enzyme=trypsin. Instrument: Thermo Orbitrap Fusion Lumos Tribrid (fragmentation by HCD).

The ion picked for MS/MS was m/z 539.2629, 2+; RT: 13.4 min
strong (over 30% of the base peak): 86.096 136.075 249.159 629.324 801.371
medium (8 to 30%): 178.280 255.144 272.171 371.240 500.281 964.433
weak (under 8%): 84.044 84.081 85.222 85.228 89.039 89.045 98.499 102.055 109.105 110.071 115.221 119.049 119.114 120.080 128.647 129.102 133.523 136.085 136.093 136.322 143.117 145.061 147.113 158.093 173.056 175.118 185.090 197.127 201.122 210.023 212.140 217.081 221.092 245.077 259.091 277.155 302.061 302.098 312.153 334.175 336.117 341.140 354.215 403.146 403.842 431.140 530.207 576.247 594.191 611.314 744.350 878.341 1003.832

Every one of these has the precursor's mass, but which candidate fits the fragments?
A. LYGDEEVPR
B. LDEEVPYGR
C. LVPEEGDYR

Answer: A
b and y ions matched in the spectrum: 10 for A, 2 for B and 2 for C.

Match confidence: 0.99
Matched peaks: 175.118 is y1 | 272.171 is y2 | 371.240 is y3 | 500.281 is y4 | 629.324 is y5 | 744.350 is y6 | 801.371 is y7 | 964.433 is y8 | 277.155 is b2 | 334.175 is b3 | 158.093 is y1-NH3 | 255.144 is y2-NH3 | 354.215 is y3-NH3 | 611.314 is y5-H2O | 249.159 is a2 | 145.061 is internal GD-CO | 173.056 is internal GD | 197.127 is internal VP | 217.081 is internal DE-CO | 221.092 is internal YG | 245.077 is internal DE | 259.091 is internal EE | 302.098 is internal GDE | 336.117 is internal YGD | 431.140 is internal GDEE | 84.044 is immonium E-H2O | 86.096 is immonium L/I | 102.055 is immonium E | 136.075 is immonium Y